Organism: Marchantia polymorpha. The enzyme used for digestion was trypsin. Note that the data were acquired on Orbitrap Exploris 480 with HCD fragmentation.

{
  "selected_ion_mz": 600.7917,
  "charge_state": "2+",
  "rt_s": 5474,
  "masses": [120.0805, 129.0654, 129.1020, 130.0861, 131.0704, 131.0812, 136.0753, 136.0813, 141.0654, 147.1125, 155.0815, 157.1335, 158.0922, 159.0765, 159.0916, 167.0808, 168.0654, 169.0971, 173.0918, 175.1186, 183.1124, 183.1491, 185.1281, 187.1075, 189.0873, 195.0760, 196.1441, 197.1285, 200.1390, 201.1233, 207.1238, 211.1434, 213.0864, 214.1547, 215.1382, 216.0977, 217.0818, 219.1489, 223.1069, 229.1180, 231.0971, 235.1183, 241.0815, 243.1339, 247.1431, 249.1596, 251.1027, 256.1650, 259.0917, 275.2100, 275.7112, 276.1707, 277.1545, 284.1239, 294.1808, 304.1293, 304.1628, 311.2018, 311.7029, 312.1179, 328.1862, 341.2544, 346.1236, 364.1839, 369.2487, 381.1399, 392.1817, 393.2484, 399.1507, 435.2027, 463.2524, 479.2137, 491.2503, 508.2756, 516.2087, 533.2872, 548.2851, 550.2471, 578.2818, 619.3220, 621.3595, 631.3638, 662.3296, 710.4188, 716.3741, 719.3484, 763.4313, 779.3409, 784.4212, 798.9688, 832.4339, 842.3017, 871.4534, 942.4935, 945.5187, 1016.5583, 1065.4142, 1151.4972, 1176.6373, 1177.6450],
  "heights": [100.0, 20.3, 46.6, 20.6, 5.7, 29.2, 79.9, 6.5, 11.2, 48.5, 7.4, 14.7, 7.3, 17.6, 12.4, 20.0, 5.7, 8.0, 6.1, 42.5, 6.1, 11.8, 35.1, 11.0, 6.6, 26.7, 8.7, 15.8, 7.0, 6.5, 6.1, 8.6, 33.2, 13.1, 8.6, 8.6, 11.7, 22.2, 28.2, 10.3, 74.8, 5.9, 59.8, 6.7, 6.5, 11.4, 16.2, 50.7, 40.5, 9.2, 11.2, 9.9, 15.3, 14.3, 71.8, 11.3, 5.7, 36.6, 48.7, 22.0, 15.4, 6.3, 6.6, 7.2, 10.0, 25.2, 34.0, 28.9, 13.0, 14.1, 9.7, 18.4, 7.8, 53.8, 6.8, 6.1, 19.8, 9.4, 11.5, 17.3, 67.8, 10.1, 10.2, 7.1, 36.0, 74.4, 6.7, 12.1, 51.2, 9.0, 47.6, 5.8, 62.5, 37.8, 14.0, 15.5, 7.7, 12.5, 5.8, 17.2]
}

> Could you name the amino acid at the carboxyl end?
The residue is lysine (K).

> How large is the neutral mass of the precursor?
1199.569 Da, i.e. (m/z − 1.00728) × 2.

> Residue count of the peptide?
Number of residues: 10.

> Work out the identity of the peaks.
120.0805 immonium F; 129.1020 y1-H2O; 130.0861 y1-NH3; 136.0753 immonium Y; 147.1125 y1; 231.0971 a2; 241.0815 b2-H2O; 259.0917 b2; 276.1707 y2-H2O; 277.1545 y2-NH3; 294.1808 y2; 312.1179 b3-H2O; 328.1862 int(LDV); 364.1839 int(SYL); 392.1817 int(YLD); 393.2484 y3; 399.1507 b4-H2O; 479.2137 int(SYLD); 491.2503 y4-NH3; 508.2756 y4; 621.3595 y5; 784.4212 y6; 871.4534 y7; 942.4935 y8

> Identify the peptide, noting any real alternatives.
EEASYLDVFK, 99%

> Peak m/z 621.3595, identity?
m/z 621.3595 is labelled y5, which refers to the last 5 residues (LDVFK), charge 1+.

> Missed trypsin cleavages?
No.

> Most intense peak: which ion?
m/z 120.0805 is due to immonium F, that is, the immonium ion of phenylalanine.

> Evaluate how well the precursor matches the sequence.
-1.8 ppm, based on a calculated m/z of 600.7928.